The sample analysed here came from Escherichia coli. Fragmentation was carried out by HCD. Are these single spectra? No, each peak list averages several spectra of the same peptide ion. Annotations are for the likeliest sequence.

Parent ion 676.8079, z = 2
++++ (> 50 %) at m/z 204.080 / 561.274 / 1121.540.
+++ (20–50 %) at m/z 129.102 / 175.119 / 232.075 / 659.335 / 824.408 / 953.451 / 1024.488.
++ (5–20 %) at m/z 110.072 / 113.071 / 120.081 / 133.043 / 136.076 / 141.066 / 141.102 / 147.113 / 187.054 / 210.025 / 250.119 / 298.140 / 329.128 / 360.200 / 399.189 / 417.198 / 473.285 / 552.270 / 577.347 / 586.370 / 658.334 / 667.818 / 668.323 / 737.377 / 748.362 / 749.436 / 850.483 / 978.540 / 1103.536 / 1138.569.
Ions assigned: 120.081 = Imm-F | 133.043 = a1 | 175.119 = y1 | 204.080 = a2 | 232.075 = b2 | 298.140 = internal-PAE | 329.128 = b3 | 552.270 = y10-H2O++ | 561.274 = y10++ | 577.347 = y5 | 737.377 = y6 | 824.408 = y7 | 953.451 = y8 | 1024.488 = y9 | 1103.536 = y10-H2O | 1121.540 = y10
Possible peptides: {"C(+57.02)APAESC(+57.02)GFVVR": 0.99}
Molecular formula: C56H89N17O18S2
Monoisotopic mass: 1351.6013 Da
Share of listed intensity explained: 64%
Cleavages seen: 7 of 11
Residues the ladder does not order: C1-A2, G8-V11